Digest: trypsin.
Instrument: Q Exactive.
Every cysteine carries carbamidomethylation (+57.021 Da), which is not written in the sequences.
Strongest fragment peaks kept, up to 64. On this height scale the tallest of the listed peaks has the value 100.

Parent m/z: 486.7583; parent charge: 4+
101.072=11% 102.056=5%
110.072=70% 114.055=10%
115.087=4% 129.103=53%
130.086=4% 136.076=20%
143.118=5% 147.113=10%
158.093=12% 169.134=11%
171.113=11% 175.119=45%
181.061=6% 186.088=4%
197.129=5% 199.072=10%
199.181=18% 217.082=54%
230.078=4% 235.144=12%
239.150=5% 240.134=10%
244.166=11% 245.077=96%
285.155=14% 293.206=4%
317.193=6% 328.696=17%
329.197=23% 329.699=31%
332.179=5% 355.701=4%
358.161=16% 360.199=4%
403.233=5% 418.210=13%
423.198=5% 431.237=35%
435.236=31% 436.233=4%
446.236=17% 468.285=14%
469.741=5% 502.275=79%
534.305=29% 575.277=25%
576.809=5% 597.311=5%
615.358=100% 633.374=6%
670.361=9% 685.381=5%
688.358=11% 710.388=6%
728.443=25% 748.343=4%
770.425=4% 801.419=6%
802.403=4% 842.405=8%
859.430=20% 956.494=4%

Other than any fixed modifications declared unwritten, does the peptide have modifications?
Yes. Mods: acetylation on the N-terminus.

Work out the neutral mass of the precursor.
Neutral mass = 4 × (m/z − 1.00728) = 1943.004 Da.

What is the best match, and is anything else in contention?
* (ac)-AQKPSHTPVGEHVVPYR | confident

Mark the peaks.
immonium Q = 101.072, immonium E = 102.056, immonium H = 110.072, b1 = 114.055, immonium Y = 136.076, y1-NH3 = 158.093, y1 = 175.119, y5²⁺ = 317.193, y3-NH3 = 418.210, internal-PSHT = 423.198, y3 = 435.236, y8-H2O²⁺ = 469.741, y4 = 534.305, y10²⁺ = 576.809, y5 = 633.374, y6 = 770.425, y8 = 956.494

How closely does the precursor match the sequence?
Expected m/z 486.7576; deviation +1.4 ppm.